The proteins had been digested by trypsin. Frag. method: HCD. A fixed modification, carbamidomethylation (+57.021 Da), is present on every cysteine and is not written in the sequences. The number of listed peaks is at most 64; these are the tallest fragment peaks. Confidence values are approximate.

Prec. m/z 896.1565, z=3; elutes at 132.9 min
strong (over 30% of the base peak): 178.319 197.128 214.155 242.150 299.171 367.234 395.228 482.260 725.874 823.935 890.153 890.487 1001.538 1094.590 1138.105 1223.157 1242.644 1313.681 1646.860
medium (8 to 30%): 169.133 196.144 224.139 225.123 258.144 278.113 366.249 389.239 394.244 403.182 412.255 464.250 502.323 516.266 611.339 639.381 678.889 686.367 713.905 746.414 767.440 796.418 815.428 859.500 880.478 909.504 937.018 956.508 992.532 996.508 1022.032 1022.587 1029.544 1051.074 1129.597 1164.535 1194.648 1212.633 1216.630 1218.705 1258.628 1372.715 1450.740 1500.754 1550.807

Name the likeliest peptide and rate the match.
QLGISSVELLPVHAFVNDQHLLEK
Confidence in the match: 99%

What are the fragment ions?
| m/z | ion |
|---|---|
| 169.13 | internal PV-CO |
| 197.13 | internal PV |
| 214.16 | a2 |
| 224.14 | b2-H2O |
| 225.12 | b2-NH3 |
| 242.15 | b2 |
| 258.14 | y2-H2O |
| 299.17 | b3 |
| 389.24 | y3 |
| 394.24 | b4-H2O |
| 395.23 | b4-NH3 |
| 403.18 | internal SSVE |
| 412.26 | b4 |
| 482.26 | b5-NH3 |
| 502.32 | y4 |
| 639.38 | y5 |
| 713.91 | b14-H2O++ |
| 725.87 | y12++ |
| 767.44 | y6 |
| 796.42 | b8-H2O |
| 815.43 | y14-NH3++ |
| 823.94 | y14++ |
| 880.48 | y15++ |
| 890.15 | parent-H2O+++ |
| 890.49 | parent-NH3+++ |
| 909.50 | b9-H2O |
| 937.02 | y16++ |
| 992.53 | y17-H2O++ |
| 996.51 | y8 |
| 1001.54 | y17++ |
| 1022.59 | b10-H2O |
| 1051.07 | y18++ |
| 1094.59 | y19++ |
| 1129.60 | y20-NH3++ |
| 1138.11 | y20++ |
| 1194.65 | y21++ |
| 1218.71 | b12-H2O |
| 1223.16 | y22++ |
| 1242.64 | y10 |
| 1313.68 | y11 |
| 1450.74 | y12 |
| 1646.86 | y14 |

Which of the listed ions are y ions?
y3, y4, y5, y6, y8, y10, y11, y12, y14, y15, y16, y17, y18, y19, y20, y21 and y22.

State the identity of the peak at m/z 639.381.
What appears at m/z 639.381 is y5, namely the last 5 residues (HLLEK), charge 1+.

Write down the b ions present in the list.
b2, b3 and b4.

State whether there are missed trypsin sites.
No missed cleavages.